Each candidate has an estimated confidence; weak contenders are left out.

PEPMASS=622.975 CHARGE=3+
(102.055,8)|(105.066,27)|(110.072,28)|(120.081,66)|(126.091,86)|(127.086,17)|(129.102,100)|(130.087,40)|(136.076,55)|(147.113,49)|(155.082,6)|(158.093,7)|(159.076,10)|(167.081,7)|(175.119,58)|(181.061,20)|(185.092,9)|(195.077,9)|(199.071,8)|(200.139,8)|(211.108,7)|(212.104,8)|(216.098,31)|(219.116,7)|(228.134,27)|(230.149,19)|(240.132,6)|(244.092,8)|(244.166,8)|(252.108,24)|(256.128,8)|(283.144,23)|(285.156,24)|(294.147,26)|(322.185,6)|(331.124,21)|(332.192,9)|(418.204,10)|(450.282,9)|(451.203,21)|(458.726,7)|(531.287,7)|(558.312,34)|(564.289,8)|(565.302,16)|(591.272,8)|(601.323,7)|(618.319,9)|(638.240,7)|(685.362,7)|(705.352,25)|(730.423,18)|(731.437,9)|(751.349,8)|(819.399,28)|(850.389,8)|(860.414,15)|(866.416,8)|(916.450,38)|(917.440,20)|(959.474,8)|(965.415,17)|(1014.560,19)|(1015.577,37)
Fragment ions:
- y1 +R, 175.119
- y3 +QD, 418.204
- y4 +L, 531.287
- y5 +S, 618.319
- y6 +S, 705.352
- y7 +N, 819.399
- y8 +P, 916.450
- y8^2, 458.726
- b2 +NH, 252.108
- b4 +QA, 451.203
- b5 +L, 564.289
- y1-NH3, 158.093
- H immonium, 110.072
Candidate: NHQALTATNPNSSLQDR
Estimated probability: 0.99
Elemental formula: C75H123N27O29; Calculated monoisotopic mass: 1865.8980 Da; Share of listed intensity explained: 21%; Cleavages seen: 10 of 16; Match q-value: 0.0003; From protein: Uncharacterized protein (PTTT1_LOCUS45520, A0A8J9TWK2)

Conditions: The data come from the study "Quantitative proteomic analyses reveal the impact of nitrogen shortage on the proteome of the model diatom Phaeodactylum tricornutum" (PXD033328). Organism(s): Phaeodactylum tricornutum. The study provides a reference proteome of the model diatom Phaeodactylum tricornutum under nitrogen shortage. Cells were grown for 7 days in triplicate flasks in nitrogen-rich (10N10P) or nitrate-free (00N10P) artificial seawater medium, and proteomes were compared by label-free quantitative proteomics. Sample details: strain: Pt1 CCMP2561; material: cells; time: 7 days. Protein cleavage by trypsin. Instrument: Q Exactive HF (fragmentation by HCD).